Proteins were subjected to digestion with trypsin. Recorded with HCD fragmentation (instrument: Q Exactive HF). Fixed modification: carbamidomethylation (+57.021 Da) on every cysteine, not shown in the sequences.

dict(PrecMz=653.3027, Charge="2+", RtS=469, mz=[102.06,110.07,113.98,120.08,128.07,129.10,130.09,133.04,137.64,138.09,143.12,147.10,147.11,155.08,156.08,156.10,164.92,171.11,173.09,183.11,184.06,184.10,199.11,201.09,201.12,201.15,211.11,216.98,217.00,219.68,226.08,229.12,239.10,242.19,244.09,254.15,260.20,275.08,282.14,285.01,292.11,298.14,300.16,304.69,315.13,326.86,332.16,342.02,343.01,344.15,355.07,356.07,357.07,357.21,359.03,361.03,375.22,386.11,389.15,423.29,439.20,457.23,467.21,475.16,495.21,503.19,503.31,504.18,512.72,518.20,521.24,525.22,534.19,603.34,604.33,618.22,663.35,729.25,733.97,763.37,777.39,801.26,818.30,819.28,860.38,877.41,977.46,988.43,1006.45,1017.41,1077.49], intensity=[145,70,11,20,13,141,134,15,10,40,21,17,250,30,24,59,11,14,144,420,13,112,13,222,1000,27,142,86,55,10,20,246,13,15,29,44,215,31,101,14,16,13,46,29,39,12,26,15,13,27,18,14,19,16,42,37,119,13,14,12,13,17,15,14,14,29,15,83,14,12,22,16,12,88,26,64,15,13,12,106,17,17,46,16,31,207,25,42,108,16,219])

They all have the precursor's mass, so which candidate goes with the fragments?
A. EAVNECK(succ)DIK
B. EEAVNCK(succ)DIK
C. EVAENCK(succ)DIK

Best fit: C
For the b and y ions, the match counts are 8 for A, 7 for B and 10 for C.

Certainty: 0.99
What each peak is: 201.12 (a2) | 147.11 (y1) | 229.12 (b2) | 1077.49 (y8) | 260.20 (y2) | 877.41 (y6) | 102.06 (a1) | 211.11 (b2-H2O) | 129.10 (y1-H2O) | 130.09 (y1-NH3) | 375.22 (y3) | 1006.45 (y7) | 763.37 (y5) | 282.14 (b3-H2O) | 603.34 (y4) | 504.18 (int(CK(succ)D)) | 618.22 (int(NCK(succ)D)) | 300.16 (b3) | 988.43 (y7-H2O) | 315.13 (int(AEN)) | 860.38 (y6-NH3) | 275.08 (int(NC)) | 244.09 (int(EN)) | 344.15 (int(K(succ)D)) | 143.12 (int(VA-CO)) | 226.08 (int(EN-H2O)) | 457.23 (int(K(succ)DI)) | 525.22 (b5-H2O) | 357.21 (y3-H2O) | 133.04 (imm. C(cam)) | 242.19 (y2-H2O) | 389.15 (int(CK(succ))) | 171.11 (int(VA)) | 495.21 (y7-NH3^2+) | 475.16 (int(AENC))